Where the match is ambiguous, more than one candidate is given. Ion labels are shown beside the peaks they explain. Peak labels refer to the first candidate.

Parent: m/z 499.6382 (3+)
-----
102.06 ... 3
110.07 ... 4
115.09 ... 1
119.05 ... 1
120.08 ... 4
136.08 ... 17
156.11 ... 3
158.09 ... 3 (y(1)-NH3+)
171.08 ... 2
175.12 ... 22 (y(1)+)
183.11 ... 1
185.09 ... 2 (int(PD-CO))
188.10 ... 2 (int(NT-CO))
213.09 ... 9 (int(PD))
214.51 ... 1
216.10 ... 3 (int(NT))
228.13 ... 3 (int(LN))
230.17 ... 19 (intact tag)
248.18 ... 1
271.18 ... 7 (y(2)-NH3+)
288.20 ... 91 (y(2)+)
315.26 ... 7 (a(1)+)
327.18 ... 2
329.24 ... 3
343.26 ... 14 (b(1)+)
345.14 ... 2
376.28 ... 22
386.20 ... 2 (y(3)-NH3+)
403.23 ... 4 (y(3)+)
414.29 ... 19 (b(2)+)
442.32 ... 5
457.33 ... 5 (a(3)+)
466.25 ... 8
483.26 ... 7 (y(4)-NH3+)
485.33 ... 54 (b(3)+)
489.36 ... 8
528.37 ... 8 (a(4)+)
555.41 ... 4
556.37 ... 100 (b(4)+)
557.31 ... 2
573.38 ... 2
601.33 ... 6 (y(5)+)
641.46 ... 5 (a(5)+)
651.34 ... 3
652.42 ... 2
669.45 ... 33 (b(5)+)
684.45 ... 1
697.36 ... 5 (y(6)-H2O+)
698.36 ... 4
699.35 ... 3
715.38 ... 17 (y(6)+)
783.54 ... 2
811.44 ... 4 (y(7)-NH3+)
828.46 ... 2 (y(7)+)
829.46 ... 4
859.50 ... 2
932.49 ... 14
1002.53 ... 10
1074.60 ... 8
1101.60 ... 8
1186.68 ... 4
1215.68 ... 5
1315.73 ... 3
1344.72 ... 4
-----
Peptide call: [+229.1629]-IAAAILNTPDLR [very strong, 99%]
Theoretical neutral mass: 1495.8925 Da | Precursor mass error: +0.2 ppm | Explained intensity: 73% | Cleavages seen: 10 of 11 | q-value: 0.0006 | Protein: Aspartate aminotransferase, mitochondrial (GOT2, P00505) | Taxon: Homo sapiens | Order not fixed by the main ion series: T8-P9

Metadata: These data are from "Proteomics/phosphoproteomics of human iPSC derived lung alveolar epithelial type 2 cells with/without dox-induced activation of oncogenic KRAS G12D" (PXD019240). The material is from Homo sapiens. Sample conditions: strain: iPSC line with NKX2-1 GFP and SFTPC tdTomato reporters; material: iPSC-derived alveolar epithelial type 2 cells; genotype: doxycycline-inducible KRAS G12D in AAVS1; extract: whole proteome; tmt mix: doxycycline vs vehicle. The proteins were cleaved with trypsin. Mass spectrometer used: Q Exactive HF-X. Fragments with a clear isotope pattern were recalculated as singly charged ions.